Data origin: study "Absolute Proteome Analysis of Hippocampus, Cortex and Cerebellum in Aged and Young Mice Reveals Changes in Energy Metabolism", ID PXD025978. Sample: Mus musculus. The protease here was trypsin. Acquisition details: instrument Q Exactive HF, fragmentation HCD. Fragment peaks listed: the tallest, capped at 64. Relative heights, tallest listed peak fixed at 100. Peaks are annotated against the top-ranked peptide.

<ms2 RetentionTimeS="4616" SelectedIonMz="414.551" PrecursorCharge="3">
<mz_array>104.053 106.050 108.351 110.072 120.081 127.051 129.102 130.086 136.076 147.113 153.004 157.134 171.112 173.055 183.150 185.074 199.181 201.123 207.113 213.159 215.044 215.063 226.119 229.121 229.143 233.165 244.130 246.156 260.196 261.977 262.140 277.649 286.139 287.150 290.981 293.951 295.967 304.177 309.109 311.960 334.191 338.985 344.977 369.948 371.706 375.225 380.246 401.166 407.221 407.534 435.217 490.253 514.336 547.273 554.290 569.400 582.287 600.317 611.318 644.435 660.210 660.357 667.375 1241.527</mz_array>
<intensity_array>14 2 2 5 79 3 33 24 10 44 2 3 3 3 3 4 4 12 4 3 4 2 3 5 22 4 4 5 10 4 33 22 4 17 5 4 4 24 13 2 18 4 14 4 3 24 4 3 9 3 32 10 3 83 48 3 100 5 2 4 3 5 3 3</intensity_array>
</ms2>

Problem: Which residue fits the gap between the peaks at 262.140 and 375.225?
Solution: Taking the difference yields 113.085, in agreement with leucine or isoleucine (L/I), residue mass 113.084.

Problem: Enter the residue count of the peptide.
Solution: It has 10 residues.

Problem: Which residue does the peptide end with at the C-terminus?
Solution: Lysine [K].

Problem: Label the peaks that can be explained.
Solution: 147.113 = y_1 +K | 262.140 = y_2 +D | 375.225 = y_3 +L | 490.253 = y_4 +D | 547.273 = y_5 +G | 660.357 = y_6 +I | 304.177 = b_2 +FR | 435.217 = b_3 +M | 582.287 = b_4 +F | 129.102 = y_1-H2O | 130.086 = y_1-NH3 | 244.130 = y_2-H2O | 287.150 = b_2-NH3 | 407.221 = a_3 | 554.290 = a_4 | 171.112 = internal IG | 173.055 = internal GD | 286.139 = internal IGD | 401.166 = internal GDLD | 104.053 = M immonium | 120.081 = F immonium

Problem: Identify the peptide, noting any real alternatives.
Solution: FRMFIGDLDK (confident, 99%)

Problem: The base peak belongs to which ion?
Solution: m/z 582.287 = b_4; the first 4 residues (FRMF), charge 1+.